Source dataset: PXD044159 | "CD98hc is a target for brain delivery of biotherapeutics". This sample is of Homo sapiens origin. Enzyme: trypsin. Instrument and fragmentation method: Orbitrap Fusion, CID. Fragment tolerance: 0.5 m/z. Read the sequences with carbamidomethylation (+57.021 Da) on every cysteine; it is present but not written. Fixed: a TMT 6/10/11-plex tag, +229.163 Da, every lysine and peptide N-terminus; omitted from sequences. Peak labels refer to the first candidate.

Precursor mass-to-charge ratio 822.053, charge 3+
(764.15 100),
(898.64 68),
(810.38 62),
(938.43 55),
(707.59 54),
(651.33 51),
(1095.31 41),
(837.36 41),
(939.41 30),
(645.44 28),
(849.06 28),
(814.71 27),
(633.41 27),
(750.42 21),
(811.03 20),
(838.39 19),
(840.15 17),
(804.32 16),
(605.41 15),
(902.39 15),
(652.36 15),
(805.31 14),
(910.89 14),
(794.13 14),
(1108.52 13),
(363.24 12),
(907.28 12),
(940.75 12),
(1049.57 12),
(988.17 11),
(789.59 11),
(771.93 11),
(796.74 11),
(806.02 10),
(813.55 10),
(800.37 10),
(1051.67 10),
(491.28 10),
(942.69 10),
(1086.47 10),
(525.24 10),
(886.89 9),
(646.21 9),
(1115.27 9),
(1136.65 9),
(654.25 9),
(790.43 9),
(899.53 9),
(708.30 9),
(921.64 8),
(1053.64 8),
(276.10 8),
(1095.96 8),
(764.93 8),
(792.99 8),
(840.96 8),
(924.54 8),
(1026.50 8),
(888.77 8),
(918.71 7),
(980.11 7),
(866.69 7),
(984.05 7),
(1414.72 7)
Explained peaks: {"276.10": "y2 +TR", "363.24": "y3 +S", "491.28": "y4 +Q", "651.33": "y5 +C", "750.42": "y6 +V", "837.36": "y7 +S", "938.43": "y8 +T", "1108.52": "y10 +GI", "708.30": "y12(2+) +CF", "910.89": "y15(2+) +PCF", "645.44": "b4", "902.39": "b6 +PC", "1049.57": "b7 +F", "707.59": "b10(2+) +CFG", "764.15": "b11(2+) +I", "814.71": "b12(2+) +T", "1051.67": "b16(2+)", "1095.31": "b17(2+) +S", "849.06": "b13-18(2+)", "898.64": "b14-18(2+)", "1136.65": "b18-18(2+)", "652.36": "y5 13C", "838.39": "y7 13C", "939.41": "y8 13C"}
Matches:
1) AACLPCFCFGITSVCQSTR | confident
Mods: only the fixed ones
Matched intensity: 59%
Backbone bonds with an ion: 12 of 18
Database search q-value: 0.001
Source protein: Basement membrane-specific heparan sulfate proteoglycan core protein (HSPG2, P98160)
Location: 516-534
Precursor neutral mass: 2463.137 Da
Peptide ends: one end was not made by the enzyme
Order taken from the database: A1-L4, P5-C6, C8-F9, T18-R19